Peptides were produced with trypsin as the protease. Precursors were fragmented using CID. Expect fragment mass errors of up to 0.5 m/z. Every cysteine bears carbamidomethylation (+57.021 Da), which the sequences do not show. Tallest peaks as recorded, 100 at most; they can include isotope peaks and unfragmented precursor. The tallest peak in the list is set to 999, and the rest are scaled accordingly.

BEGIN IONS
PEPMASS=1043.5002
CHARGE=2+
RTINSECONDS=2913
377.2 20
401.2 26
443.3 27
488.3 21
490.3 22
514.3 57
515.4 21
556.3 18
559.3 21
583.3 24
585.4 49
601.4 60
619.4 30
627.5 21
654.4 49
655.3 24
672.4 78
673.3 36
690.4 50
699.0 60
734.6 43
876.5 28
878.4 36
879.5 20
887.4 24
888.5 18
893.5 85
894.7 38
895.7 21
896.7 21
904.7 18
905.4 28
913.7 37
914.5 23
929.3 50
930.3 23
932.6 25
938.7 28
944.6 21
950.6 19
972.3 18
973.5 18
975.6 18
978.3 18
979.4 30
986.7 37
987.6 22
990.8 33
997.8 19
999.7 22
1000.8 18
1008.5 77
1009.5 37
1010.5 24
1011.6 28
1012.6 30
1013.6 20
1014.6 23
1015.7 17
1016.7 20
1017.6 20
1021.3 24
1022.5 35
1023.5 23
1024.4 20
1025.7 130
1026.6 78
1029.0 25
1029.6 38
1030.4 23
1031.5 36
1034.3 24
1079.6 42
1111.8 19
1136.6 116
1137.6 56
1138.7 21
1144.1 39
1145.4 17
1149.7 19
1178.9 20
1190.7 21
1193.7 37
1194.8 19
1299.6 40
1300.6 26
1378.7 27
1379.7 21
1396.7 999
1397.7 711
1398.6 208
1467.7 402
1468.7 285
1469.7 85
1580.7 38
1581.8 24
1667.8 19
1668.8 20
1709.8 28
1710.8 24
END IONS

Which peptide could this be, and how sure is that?
FLASSIAPYGADGCADITTR (prob. 0.99)

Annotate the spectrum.
377.2 = y3, 401.2 = b4-H2O, 488.3 = b5-H2O, 490.3 = y4, 601.4 = b6-H2O, 619.4 = b6, 672.4 = b7-H2O, 673.3 = b7-H2O iso1, 690.4 = b7, 699.0 = y13++, 876.5 = y8-NH3, 893.5 = y8, 894.7 = y8 iso1, 932.6 = b9-H2O, 1008.5 = y9, 1009.5 = y9 iso1, 1079.6 = y10, 1136.6 = y11, 1137.6 = y11 iso1, 1193.7 = b12, 1194.8 = b12 iso1, 1299.6 = y12, 1300.6 = y12 iso1, 1378.7 = y13-H2O, 1396.7 = y13, 1397.7 = y13 iso1, 1467.7 = y14, 1468.7 = y14 iso1, 1580.7 = y15, 1581.8 = y15 iso1, 1709.8 = b17, 1710.8 = b17 iso1

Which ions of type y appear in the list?
y3, y4, y8, y9, y10, y11, y12, y13, y14 and y15.

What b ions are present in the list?
b6, b7, b12 and b17.